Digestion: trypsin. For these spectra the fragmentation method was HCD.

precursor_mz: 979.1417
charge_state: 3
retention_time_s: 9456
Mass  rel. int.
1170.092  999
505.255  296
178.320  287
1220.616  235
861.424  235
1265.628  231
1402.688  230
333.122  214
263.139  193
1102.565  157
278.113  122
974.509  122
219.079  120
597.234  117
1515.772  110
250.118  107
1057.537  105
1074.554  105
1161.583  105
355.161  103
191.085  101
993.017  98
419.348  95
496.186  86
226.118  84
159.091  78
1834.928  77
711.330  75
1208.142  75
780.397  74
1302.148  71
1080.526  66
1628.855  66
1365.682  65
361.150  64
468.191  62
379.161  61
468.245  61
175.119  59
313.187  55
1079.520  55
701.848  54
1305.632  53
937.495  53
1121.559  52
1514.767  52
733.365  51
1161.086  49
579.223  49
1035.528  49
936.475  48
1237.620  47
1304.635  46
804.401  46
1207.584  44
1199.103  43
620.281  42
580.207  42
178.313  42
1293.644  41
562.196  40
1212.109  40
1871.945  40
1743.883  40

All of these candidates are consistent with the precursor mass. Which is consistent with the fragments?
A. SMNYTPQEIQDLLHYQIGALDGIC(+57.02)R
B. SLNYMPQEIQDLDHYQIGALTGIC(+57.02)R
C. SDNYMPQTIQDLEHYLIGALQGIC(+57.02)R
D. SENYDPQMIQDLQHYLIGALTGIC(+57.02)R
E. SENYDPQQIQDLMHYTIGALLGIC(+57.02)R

Answer: A, SMNYTPQEIQDLLHYQIGALDGIC(+57.02)R.

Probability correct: 0.99
What each peak is:
* 175.119 = y1
* 191.085 = a2
* 219.079 = b2
* 226.118 = PQ internal
* 250.118 = NY-CO internal
* 278.113 = NY internal
* 333.122 = b3
* 355.161 = PQE internal
* 361.150 = NYT-H2O internal
* 379.161 = NYT internal
* 468.191 = a4
* 468.245 = PQEI internal
* 496.186 = b4
* 505.255 = y4
* 579.223 = b5-H2O
* 580.207 = b5-NH3
* 597.234 = b5
* 620.281 = y5
* 701.848 = y12²⁺
* 711.330 = PQEIQD internal
* 733.365 = y6
* 804.401 = y7
* 861.424 = y8
* 936.475 = y16²⁺
* 974.509 = y9
* 993.017 = y17²⁺
* 1057.537 = y18²⁺
* 1102.565 = y10
* 1121.559 = y19²⁺
* 1161.086 = y20-H2O²⁺
* 1161.583 = y20-NH3²⁺
* 1170.092 = y20²⁺
* 1212.109 = y21-NH3²⁺
* 1220.616 = y21²⁺
* 1265.628 = y11
* 1293.644 = y22-NH3²⁺
* 1302.148 = y22²⁺
* 1402.688 = y12
* 1515.772 = y13
* 1628.855 = y14
* 1743.883 = y15
* 1871.945 = y16